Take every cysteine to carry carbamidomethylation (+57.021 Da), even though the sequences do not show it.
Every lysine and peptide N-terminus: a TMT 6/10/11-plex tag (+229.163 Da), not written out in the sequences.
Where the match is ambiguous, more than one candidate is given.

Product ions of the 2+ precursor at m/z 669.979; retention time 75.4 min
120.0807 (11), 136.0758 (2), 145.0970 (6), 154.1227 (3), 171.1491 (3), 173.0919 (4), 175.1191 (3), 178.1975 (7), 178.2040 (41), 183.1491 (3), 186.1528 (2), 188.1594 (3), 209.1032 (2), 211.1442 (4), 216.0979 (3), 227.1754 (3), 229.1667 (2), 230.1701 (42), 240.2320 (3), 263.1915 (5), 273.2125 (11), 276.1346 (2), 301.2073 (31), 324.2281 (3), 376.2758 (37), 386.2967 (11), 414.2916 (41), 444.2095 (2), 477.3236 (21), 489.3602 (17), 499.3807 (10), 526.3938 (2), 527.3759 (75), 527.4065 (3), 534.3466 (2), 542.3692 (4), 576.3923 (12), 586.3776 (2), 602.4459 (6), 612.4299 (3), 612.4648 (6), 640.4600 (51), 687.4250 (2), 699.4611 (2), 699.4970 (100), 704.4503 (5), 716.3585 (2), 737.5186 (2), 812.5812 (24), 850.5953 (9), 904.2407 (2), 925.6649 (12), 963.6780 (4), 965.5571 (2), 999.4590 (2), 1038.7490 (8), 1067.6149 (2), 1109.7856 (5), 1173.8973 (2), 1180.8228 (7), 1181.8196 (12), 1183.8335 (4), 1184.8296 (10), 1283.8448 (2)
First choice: ALLLPLLK - 99%
Mods: only the fixed ones
Chemical formula: C60[13C]8H121N11[15N]2O13
Calculated mass: 1337.9416 Da
Matched intensity: 71%
Cleavages seen: 7 of 7
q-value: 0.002
Protein's organism: Mus musculus
Cleavage: one end was not made by the enzyme
Explained peaks:
- 699.4970: y4
- 527.3759: b3
- 640.4600: b4
- 230.1701: cleaved tag
- 414.2916: b2
- 376.2758: y1
- 301.2073: b1
- 812.5812: y5
- 489.3602: y2
- 925.6649: y6
- 273.2125: a1
- 386.2967: a2
- 499.3807: a3
- 850.5953: b6
- 1038.7490: y7
- 602.4459: y3
- 612.4648: a4
- 963.6780: b7
- 211.1442: int(LP)
- 183.1491: int(LP-28)
- 324.2281: int(LLP)
- 227.1754: int(LL)
- 737.5186: b5

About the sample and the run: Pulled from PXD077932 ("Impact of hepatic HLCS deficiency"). Taxonomy: Mus musculus. Sample conditions: run type: fraction series; material: liver; genotype: Hlcs floxed; time: 24 h fasted; tmt mix: eGFP-injected control and iCre-injected Hlcs liver knockout; fraction: 23. Protease for the digest: trypsin. Instrument: Orbitrap Fusion Lumos; fragmentation: HCD.